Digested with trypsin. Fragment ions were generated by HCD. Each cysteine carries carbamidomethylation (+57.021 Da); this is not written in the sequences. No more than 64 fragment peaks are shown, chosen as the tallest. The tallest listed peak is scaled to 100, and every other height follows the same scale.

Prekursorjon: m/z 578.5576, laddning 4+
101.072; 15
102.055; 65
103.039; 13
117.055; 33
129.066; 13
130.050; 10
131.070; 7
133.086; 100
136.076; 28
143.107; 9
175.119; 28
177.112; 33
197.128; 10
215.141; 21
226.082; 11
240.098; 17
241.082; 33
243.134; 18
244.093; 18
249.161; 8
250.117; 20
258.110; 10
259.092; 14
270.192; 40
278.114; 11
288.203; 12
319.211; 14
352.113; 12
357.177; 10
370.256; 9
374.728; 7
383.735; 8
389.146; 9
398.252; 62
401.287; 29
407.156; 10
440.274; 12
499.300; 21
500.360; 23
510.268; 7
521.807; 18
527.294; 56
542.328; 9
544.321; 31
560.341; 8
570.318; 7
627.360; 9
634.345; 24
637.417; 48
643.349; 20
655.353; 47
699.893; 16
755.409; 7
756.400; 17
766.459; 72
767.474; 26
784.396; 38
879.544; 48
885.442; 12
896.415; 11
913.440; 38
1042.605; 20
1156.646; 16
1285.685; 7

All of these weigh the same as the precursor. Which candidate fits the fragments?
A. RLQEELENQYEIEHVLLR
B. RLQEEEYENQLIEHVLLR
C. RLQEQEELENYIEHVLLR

C: RLQEQEELENYIEHVLLR.

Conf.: 99%
Ions assigned: 766.459 y6; 102.055 imm(E); 398.252 b3; 527.294 b4; 637.417 y5; 879.544 y7; 655.353 b5; 270.192 b2; 784.396 b6; 913.440 b7; 241.082 internal EE-H2O; 401.287 y3; 136.076 imm(Y); 175.119 y1; 634.345 y10-H2O²⁺; 500.360 y4; 499.300 a4; 215.141 internal EL-CO; 1042.605 y8; 643.349 y10²⁺; 250.117 internal NY-CO; 521.807 y8²⁺; 243.134 internal EL; 244.093 internal EN; 756.400 a6; 240.098 internal QE-H2O; 1156.646 y9; 699.893 y11²⁺; 101.072 imm(Q); 259.092 internal EE; 319.211 y5²⁺; 440.274 y7²⁺; 885.442 a7; 288.203 y2; 896.415 b7-NH3; 226.082 internal EN-H2O; 278.114 internal NY; 407.156 internal ENY; 258.110 internal QE; 357.177 internal LEN; 627.360 a5; 389.146 internal ENY-H2O; 370.256 a3; 383.735 y6²⁺; 570.318 y9-NH3²⁺; 510.268 b4-NH3; 374.728 y6-H2O²⁺; 755.409 y12-H2O²⁺; 1285.685 y10